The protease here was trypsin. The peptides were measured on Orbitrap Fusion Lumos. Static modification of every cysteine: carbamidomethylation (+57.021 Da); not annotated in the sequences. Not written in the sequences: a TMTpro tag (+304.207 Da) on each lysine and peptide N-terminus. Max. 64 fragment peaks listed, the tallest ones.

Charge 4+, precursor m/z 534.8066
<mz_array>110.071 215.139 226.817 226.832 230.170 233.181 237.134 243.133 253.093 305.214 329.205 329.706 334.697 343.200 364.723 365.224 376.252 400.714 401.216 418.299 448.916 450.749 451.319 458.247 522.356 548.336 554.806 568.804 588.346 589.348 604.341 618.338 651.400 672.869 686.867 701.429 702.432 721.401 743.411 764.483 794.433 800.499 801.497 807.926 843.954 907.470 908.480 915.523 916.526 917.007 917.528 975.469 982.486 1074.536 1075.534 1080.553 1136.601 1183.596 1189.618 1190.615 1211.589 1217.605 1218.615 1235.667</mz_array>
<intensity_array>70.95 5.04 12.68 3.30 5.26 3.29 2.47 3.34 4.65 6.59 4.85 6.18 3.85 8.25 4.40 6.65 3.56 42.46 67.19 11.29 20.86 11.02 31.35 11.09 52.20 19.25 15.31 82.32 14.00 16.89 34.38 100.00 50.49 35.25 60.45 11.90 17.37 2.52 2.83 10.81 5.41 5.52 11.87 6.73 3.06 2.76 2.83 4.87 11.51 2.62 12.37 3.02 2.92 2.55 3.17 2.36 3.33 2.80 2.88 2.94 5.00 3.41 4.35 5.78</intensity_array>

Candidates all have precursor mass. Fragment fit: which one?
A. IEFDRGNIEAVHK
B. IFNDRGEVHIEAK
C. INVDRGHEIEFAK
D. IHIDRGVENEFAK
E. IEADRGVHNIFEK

It is B, IFNDRGEVHIEAK.

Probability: 99%
Ions assigned: H immonium (110.07); int(IE-28) (215.14); int(VH) (237.13); int(IE) (243.13); cleaved tag (305.21); b1 (418.30); y1 (451.32); b9^3 (458.25); y2 (522.36); b7^2 (568.80); b8^2 (618.34); y3 (651.40); b9^2 (686.87); b10^2 (743.41); y4 (764.48); b4 (794.43); b11^2 (807.93); b7 (1136.60); b8 (1235.67)
Likely interfering peptide: AATHDVLAGLTAR (3+), giving b3 (548.34); y6 (588.35); y7 (701.43); y8 (800.50); y9 (915.52)